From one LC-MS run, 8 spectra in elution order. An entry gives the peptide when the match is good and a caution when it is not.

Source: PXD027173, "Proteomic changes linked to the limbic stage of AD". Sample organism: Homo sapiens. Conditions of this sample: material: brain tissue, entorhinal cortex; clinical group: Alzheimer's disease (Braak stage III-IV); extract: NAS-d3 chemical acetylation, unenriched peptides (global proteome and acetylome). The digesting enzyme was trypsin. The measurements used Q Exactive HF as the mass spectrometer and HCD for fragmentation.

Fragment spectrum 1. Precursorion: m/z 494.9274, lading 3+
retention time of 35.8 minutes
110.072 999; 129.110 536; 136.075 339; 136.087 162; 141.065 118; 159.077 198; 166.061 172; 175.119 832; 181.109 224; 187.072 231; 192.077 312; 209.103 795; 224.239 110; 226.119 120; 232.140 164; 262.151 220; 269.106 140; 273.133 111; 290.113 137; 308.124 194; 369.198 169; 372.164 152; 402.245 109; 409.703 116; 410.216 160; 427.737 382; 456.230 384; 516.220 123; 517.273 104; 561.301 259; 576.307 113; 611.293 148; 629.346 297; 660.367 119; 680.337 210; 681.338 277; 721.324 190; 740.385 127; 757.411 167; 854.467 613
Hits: unknown
Measured neutral mass: 1481.760 Da

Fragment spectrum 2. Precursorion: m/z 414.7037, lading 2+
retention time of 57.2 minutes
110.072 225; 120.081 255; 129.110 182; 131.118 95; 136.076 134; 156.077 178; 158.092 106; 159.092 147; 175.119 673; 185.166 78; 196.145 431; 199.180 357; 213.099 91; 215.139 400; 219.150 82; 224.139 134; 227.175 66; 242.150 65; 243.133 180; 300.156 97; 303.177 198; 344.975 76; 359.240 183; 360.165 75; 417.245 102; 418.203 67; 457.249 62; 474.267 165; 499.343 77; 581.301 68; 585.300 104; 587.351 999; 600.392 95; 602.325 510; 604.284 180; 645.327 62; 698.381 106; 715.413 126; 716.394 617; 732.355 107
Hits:
- (-17.03)-QLWDGAR 0.80
Measured neutral mass: 827.393 Da
Annotation:
y1 175.119
y3 303.177
y4 418.203
y5 604.284
y1-17 158.092
immonium W 159.092

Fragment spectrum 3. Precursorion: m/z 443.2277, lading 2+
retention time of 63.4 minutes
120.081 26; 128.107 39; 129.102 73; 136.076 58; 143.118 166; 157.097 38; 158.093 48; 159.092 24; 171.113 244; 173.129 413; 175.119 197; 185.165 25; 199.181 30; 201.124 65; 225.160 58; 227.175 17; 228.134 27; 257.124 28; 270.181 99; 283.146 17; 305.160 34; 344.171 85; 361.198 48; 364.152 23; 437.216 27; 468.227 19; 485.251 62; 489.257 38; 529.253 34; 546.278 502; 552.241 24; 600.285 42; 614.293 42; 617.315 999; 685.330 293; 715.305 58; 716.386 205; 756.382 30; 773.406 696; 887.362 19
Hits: unidentified
Measured neutral mass: 884.441 Da

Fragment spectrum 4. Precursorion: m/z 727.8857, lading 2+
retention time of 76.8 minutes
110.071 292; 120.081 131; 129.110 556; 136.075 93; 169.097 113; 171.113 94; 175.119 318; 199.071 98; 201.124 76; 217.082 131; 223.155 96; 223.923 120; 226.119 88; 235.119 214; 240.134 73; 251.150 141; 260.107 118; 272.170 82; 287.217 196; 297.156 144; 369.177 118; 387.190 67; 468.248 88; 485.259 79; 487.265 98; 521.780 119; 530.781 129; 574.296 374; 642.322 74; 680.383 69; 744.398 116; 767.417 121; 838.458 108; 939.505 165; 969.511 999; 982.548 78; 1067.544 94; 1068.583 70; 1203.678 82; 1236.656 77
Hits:
- GLSEVPQGIPSNTR 0.90
Source protein: Leucine-rich repeat-containing protein 4 (LRRC4, Q9HBW1)
Protein's organism: Homo sapiens
Measured neutral mass: 1453.757 Da
Annotation:
y1 175.119
y5 574.296
y7 744.398
y9 969.511
y9^2+ 485.259
y10 1068.583
b2 171.113
b4 387.190
b3-18 240.134
b4-18 369.177
b5-18 468.248

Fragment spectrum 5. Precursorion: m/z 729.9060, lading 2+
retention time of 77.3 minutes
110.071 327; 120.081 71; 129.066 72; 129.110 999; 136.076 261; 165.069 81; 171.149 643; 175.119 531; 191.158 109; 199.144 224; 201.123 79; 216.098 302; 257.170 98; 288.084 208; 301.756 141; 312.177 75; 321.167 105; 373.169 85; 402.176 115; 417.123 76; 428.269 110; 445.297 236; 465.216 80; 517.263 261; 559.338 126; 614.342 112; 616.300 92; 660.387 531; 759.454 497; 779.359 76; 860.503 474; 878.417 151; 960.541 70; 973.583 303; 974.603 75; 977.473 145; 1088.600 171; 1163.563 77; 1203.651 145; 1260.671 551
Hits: unassigned
Measured neutral mass: 1457.797 Da

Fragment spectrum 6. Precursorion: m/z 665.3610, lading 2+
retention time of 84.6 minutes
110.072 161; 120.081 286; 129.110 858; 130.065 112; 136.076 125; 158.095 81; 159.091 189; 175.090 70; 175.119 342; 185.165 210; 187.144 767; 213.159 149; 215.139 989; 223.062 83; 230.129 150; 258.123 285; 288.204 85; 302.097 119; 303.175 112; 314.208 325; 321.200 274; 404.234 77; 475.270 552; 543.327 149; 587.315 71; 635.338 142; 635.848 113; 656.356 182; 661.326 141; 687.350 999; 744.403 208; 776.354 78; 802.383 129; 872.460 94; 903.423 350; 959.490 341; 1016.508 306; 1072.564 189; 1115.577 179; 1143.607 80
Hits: no peptide assigned
Measured neutral mass: 1328.707 Da

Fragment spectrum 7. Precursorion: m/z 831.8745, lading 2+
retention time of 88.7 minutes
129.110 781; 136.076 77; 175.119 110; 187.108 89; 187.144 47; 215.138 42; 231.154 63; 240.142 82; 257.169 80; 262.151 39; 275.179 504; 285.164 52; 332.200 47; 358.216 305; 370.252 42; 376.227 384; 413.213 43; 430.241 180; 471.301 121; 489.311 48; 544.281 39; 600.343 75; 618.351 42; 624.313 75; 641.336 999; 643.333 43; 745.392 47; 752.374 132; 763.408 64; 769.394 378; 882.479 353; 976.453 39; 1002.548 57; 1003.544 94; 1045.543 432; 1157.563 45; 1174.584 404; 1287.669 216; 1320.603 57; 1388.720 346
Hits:
- DVQGTDASLDEELDR 0.35
Measured neutral mass: 1661.734 Da
Annotation:
y1 175.119
y8 976.453
y12 1320.603
a2 187.108

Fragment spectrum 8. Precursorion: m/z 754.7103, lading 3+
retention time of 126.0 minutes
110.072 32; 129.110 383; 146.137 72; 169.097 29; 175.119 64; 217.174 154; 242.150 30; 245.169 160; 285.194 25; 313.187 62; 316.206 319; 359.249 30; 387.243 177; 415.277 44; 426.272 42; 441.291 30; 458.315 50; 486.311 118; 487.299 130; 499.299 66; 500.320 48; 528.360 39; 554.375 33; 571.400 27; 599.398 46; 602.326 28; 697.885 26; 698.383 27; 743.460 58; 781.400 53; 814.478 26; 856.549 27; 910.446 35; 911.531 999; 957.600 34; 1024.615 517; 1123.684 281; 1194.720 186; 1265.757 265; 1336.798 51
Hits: unidentified
Measured neutral mass: 2261.109 Da